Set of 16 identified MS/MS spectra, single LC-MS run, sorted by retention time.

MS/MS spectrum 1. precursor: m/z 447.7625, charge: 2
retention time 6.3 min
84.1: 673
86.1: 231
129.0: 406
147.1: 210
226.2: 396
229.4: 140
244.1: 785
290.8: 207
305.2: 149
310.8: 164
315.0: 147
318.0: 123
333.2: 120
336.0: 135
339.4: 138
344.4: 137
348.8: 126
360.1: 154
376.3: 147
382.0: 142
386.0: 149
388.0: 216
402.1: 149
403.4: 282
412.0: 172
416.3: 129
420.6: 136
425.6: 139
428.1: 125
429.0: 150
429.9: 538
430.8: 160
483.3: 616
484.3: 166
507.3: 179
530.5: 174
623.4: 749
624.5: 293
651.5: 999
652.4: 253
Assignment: RSAPAPAPK (99%)
What each peak is: 147.1 y1; 483.3 y5; 651.5 y7; 129.0 a1; 226.2 y2-H2O or b2-H2O; 244.1 y2 or b2; 290.8 y6^2+ or b6^2+; 484.3 y5 M+1; 652.4 y7 M+1

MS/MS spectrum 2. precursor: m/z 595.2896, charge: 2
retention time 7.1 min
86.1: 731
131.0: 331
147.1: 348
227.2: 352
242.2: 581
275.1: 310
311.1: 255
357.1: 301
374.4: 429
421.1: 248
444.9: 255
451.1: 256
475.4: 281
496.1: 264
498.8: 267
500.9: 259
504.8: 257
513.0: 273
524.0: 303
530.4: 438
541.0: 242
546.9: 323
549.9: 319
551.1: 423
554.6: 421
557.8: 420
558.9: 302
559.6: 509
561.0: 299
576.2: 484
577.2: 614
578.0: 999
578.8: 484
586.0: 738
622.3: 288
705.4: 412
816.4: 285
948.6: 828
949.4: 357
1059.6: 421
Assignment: LQDQETEAQK (99%)
What each peak is: 147.1 y1; 275.1 y2; 475.4 y4; 576.2 y5; 705.4 y6; 948.6 y8; 242.2 b2; 357.1 b3; 816.4 y7-NH3 or a7; 586.0 parent-H2O^2+; 949.4 y8 M+1

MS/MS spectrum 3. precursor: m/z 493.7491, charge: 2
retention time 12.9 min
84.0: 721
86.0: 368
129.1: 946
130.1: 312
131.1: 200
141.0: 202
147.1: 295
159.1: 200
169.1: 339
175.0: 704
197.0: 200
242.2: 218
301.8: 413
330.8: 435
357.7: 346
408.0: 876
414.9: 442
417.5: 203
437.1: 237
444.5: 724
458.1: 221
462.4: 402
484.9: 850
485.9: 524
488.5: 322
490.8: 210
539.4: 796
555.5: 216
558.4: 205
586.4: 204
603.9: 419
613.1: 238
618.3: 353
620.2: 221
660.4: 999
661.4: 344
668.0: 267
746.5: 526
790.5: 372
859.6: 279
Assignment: GTPAPTSAER (90%)
What each peak is: 175.0 y1; 462.4 y4; 660.4 y6; 330.8 y6^2+; 414.9 y8^2+; 159.1 b2; 141.0 b2-H2O; 484.9 parent-H2O^2+; 661.4 y6 M+1

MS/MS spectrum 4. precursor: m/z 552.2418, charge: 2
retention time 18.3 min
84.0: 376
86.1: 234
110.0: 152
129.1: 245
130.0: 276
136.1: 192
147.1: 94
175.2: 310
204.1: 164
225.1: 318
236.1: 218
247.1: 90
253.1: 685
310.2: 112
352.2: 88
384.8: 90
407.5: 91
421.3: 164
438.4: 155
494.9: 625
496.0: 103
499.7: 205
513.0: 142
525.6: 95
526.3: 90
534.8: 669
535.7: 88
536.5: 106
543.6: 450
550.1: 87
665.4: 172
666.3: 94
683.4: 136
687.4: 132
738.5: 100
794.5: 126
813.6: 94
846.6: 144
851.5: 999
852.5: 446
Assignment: DHGEEDFVR (99%)
What each peak is: 175.2 y1; 421.3 y3; 665.4 y5; 794.5 y6; 851.5 y7; 494.9 y8^2+; 253.1 b2; 310.2 b3; 683.4 b6; 225.1 a2; 543.6 parent-H2O^2+; 110.0 imm. H; 666.3 y5 M+1; 852.5 y7 M+1

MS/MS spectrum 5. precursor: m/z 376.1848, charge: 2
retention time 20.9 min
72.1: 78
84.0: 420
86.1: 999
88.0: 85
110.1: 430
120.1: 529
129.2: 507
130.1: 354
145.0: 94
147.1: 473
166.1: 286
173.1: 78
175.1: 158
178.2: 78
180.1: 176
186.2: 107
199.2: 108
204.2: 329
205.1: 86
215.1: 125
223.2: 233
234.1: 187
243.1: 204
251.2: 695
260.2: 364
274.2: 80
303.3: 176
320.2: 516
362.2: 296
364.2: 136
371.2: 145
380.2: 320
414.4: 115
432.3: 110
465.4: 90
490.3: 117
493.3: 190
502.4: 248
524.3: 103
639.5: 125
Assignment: DGFEVGK (98%)
What each peak is: 147.1 y1; 204.2 y2; 303.3 y3; 432.3 y4; 173.1 b2; 320.2 b3; 129.2 y1-H2O; 186.2 y2-H2O; 414.4 y4-H2O; 88.0 a1; 145.0 a2; 72.1 imm. V; 120.1 imm. F

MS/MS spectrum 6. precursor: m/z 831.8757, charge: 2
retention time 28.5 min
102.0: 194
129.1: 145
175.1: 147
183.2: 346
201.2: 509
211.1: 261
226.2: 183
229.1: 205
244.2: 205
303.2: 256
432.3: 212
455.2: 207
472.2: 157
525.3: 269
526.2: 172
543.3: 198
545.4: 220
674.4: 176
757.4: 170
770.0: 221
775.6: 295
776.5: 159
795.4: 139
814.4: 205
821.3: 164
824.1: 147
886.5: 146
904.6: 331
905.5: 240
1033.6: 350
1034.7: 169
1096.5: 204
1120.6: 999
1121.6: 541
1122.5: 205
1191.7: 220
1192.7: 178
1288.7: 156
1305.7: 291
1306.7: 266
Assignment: EVENASEETELEQR (99%)
What each peak is: 175.1 y1; 303.2 y2; 432.3 y3; 545.4 y4; 674.4 y5; 775.6 y6; 904.6 y7; 1033.6 y8; 1120.6 y9; 1191.7 y10; 1305.7 y11; 229.1 b2; 472.2 b4; 543.3 b5; 757.4 y6-H2O; 886.5 y7-H2O; 1288.7 y11-NH3; 211.1 b2-H2O; 455.2 b4-NH3; 525.3 b5-H2O; 102.0 a1; 201.2 a2; 776.5 y6 M+1; 905.5 y7 M+1; 1034.7 y8 M+1; 1121.6 y9 M+1; 1192.7 y10 M+1; 1306.7 y11 M+1

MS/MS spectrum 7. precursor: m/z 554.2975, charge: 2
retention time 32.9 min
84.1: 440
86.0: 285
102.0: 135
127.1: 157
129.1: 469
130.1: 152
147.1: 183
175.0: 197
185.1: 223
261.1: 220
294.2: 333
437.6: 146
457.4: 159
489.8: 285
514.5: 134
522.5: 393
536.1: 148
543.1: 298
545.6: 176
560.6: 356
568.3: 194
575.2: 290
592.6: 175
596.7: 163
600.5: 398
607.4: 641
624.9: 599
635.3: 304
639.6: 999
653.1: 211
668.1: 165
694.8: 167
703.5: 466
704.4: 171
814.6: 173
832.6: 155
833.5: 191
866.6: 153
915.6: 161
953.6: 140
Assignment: KTGWLM[Oxidation]IDK (90%)
What each peak is: 147.1 y1; 522.5 y4; 635.3 y5; 129.1 y1-H2O; 568.3 b5-H2O; 545.6 parent-H2O^2+; 86.0 imm. L/I

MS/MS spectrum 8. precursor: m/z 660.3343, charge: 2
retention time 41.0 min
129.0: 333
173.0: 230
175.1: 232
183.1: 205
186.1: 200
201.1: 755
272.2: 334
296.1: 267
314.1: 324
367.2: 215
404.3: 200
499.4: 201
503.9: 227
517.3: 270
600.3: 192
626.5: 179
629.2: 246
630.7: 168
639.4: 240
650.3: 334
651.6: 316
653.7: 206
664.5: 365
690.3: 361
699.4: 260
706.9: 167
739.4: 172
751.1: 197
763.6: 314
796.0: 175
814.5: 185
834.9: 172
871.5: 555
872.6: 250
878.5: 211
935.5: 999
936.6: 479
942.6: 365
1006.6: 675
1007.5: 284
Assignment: EALAGDVM[Oxidation]IQTR (99%)
What each peak is: 175.1 y1; 404.3 y3; 517.3 y4; 664.5 y5; 763.6 y6; 878.5 y7; 935.5 y8; 1006.6 y9; 503.9 y9^2+; 201.1 b2; 314.1 b3; 499.4 y4-H2O; 183.1 b2-H2O; 296.1 b3-H2O; 367.2 b4-H2O; 173.0 a2; 651.6 parent-H2O^2+; 936.6 y8 M+1; 1007.5 y9 M+1

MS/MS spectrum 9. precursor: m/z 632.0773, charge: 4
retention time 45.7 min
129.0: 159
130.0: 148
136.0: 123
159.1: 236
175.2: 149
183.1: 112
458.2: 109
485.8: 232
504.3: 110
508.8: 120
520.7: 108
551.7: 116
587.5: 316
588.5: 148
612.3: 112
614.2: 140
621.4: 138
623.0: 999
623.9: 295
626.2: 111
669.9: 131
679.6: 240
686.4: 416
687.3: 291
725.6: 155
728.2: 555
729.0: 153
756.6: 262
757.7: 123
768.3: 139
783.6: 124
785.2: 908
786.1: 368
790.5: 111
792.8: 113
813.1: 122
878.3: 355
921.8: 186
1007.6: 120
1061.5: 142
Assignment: EKNAQLSWGGPLAAERPAAQTSSR (99%)
What each peak is: 175.2 y1; 587.5 y11^2+; 623.0 y12^2+; 679.6 y13^2+; 728.2 y14^2+; 485.8 y14^3+; 756.6 y15^2+; 785.2 y16^2+; 878.3 y17^2+; 921.8 y18^2+; 159.1 imm. W

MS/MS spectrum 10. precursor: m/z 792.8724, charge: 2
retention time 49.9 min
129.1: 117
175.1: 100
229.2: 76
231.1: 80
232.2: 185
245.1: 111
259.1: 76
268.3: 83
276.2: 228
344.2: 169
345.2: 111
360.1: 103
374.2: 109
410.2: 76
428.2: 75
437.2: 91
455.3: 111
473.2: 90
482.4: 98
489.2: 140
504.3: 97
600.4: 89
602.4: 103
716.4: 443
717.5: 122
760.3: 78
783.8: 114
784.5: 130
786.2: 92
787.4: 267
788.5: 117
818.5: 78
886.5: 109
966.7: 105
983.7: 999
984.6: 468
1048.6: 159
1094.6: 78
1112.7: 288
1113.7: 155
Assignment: IDDEEPVAPDIDTR (99%)
What each peak is: 175.1 y1; 276.2 y2; 504.3 y4; 716.4 y6; 787.4 y7; 886.5 y8; 983.7 y9; 1112.7 y10; 229.2 b2; 344.2 b3; 473.2 b4; 259.1 y2-NH3; 374.2 y3-NH3; 1094.6 y10-H2O; 455.3 b4-H2O; 602.4 b5 or y5-NH3; 966.7 b9 or y9-NH3; 783.8 parent-H2O^2+; 717.5 y6 M+1; 788.5 y7 M+1; 984.6 y9 M+1; 1113.7 y10 M+1

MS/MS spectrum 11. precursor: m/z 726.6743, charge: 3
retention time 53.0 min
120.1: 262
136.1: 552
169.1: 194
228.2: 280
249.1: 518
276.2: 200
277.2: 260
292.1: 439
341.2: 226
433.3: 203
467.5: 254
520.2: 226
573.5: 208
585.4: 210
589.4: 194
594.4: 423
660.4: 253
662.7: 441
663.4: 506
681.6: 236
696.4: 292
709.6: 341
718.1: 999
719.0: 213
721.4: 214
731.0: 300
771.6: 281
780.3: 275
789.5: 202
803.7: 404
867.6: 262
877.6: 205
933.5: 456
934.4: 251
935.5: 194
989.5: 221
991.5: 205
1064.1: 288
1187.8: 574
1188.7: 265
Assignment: FSGQEM[Oxidation]PVVPTAEEAADQAGK (90%)
What each peak is: 589.4 y6; 660.4 y7; 789.5 y8; 989.5 y10; 1187.8 y12; 594.4 y12^2+; 292.1 b3; 696.4 b6; 991.5 b9; 771.6 y8-H2O; 585.4 y12-H2O^2+; 120.1 imm. F; 1188.7 y12 M+1

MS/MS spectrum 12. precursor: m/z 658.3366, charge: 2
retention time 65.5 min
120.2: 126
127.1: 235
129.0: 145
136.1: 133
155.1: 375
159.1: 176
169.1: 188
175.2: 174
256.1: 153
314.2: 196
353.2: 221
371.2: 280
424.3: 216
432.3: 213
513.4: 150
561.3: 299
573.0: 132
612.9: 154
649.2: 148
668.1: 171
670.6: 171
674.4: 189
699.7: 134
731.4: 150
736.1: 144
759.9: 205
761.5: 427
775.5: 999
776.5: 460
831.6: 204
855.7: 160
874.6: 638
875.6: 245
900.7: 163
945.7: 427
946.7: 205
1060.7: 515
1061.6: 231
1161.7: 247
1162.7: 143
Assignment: GPTDAVTLEWAR (99%)
What each peak is: 175.2 y1; 432.3 y3; 561.3 y4; 674.4 y5; 775.5 y6; 874.6 y7; 945.7 y8; 1060.7 y9; 1161.7 y10; 155.1 b2; 256.1 b3; 371.2 b4; 353.2 b4-H2O; 424.3 b5-H2O; 127.1 a2; 513.4 a6; 649.2 parent-H2O^2+; 159.1 imm. W; 776.5 y6 M+1; 875.6 y7 M+1; 946.7 y8 M+1; 1061.6 y9 M+1; 1162.7 y10 M+1

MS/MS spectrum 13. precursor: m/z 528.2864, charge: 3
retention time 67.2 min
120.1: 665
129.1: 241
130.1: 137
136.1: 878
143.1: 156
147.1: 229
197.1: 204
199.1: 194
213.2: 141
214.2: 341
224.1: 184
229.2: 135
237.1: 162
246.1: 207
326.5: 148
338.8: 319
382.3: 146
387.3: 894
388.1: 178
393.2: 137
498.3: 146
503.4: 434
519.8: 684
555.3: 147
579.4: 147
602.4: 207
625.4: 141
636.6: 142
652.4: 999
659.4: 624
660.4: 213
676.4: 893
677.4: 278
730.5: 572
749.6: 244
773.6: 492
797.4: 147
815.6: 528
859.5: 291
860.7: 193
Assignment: LLSPDVVEAGVEQAR (99%)
What each peak is: 246.1 y2; 503.4 y4; 602.4 y5; 659.4 y6; 730.5 y7; 859.5 y8; 625.4 b6; 229.2 y2-NH3; 393.2 b4-H2O; 660.4 y6 M+1; 860.7 y8 M+1

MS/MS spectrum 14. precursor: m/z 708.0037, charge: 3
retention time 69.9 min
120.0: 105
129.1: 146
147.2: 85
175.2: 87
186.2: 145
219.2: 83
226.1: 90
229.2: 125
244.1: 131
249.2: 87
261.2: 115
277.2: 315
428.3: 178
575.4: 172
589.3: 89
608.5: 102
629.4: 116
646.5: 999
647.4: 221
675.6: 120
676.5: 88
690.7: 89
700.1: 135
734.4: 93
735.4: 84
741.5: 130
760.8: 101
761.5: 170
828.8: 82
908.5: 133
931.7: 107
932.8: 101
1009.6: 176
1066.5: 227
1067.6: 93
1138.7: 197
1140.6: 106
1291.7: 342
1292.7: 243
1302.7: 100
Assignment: AGGASQIFVPQGFQC[Carbamidomethyl]DFHR (90%)
What each peak is: 175.2 y1; 734.4 y5; 1066.5 y8; 1291.7 y10; 646.5 y10^2+; 129.1 b2; 186.2 b3; 229.2 a4; 120.0 imm. F; 1067.6 y8 M+1; 1292.7 y10 M+1

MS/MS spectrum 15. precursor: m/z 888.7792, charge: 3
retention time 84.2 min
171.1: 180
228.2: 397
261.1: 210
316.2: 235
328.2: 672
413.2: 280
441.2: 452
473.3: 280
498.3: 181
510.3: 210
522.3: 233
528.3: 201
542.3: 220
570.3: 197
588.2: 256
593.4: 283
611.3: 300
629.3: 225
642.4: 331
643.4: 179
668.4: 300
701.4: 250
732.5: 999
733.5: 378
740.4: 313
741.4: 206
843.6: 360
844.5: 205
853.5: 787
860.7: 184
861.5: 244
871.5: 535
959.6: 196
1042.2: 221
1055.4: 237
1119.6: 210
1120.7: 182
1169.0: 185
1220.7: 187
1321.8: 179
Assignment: VQPFAVGGLSGC[Carbamidomethyl]VATTC[Carbamidomethyl]VQPIDM[Oxidation]IK (90%)
What each peak is: 522.3 y4; 732.5 y6; 860.7 y7; 959.6 y8; 1119.6 y9; 1220.7 y10; 1321.8 y11; 228.2 b2; 642.4 b6; 853.5 b17^2+; 643.4 b6 M+1; 733.5 y6 M+1; 1120.7 y9 M+1

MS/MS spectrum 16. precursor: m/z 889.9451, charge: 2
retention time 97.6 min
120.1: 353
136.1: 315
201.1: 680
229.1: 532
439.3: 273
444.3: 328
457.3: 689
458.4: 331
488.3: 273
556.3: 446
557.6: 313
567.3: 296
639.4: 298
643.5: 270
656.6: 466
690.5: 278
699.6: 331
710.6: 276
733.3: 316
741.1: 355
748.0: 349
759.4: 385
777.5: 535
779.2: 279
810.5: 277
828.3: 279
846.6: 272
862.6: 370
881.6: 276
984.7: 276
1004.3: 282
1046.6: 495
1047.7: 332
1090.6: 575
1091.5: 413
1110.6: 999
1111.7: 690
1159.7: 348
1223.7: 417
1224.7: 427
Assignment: DLLDVLSDSDTM[Oxidation]AVLR (90%)
What each peak is: 458.4 y4; 1110.6 y10; 1223.7 y11; 229.1 b2; 457.3 b4; 556.3 b5; 710.6 y13-H2O^2+; 439.3 b4-H2O; 201.1 a2; 1111.7 y10 M+1

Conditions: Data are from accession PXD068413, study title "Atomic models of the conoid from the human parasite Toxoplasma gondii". Sample origin: Toxoplasma gondii. The digesting enzyme was trypsin. The instrument used was Orbitrap Eclipse. MS2 resolution: low (0.5 m/z tolerance).